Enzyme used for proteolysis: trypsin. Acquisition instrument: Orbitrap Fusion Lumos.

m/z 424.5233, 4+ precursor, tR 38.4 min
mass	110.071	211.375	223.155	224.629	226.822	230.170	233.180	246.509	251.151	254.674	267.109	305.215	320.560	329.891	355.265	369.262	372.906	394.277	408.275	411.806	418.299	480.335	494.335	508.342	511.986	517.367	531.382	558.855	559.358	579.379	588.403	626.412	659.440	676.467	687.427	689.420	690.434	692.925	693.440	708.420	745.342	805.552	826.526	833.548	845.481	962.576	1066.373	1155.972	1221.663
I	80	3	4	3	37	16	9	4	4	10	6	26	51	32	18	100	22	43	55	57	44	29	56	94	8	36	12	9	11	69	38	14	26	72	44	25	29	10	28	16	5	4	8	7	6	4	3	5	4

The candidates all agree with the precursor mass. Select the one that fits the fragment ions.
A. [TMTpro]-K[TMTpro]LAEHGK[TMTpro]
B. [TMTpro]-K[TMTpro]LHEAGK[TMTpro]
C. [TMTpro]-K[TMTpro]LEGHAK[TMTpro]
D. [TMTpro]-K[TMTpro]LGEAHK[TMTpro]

It is B, [TMTpro]-K[TMTpro]LHEAGK[TMTpro].

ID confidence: fairly high
Interpreted peaks: b1++ 369.262 | y2+ 508.342 | immonium H 110.071 | y3+ 579.379 | b3++ 494.335 | b3+++ 329.891 | whole tag 305.215 | b4+++ 372.906 | y4+ 708.420 | b4++ M+1 559.358 | y2++ 254.674 | b4++ 558.855 | y5+ 845.481